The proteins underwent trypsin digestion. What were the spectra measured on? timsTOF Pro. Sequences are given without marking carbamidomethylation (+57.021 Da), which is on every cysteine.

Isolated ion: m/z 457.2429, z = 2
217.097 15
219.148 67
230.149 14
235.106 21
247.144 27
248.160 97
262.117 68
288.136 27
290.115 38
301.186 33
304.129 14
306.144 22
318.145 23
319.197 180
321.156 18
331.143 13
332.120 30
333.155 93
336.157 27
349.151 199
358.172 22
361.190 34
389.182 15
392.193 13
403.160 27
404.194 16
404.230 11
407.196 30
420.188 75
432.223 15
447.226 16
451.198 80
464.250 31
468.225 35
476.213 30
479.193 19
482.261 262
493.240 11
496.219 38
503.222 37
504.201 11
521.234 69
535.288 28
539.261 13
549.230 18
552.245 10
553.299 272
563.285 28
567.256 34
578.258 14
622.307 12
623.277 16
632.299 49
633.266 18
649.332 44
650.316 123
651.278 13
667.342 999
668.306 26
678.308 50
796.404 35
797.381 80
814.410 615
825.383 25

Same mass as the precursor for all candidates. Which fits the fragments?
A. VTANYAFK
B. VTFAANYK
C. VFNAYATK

VFNAYATK, option C. The b and y ions that match come to 1 for A, 1 for B and 9 for C.

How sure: near certain
Peak assignments: 219.148 [a2], 230.149 [y2-H2O], 235.106 [internal-AY], 247.144 [b2], 248.160 [y2], 262.117 [internal-FN], 301.186 [y3-H2O], 306.144 [internal-AYA], 318.145 [internal-YAT-H2O], 319.197 [y3], 333.155 [internal-FNA], 336.157 [internal-YAT], 349.151 [internal-NAY], 361.190 [b3], 404.230 [a4], 420.188 [internal-NAYA], 432.223 [b4], 464.250 [y4-H2O], 482.261 [y4], 496.219 [internal-FNAY], 535.288 [y5-H2O], 553.299 [y5], 578.258 [b5-NH3], 649.332 [y6-H2O], 650.316 [y6-NH3], 667.342 [y6], 796.404 [y7-H2O], 797.381 [y7-NH3], 814.410 [y7]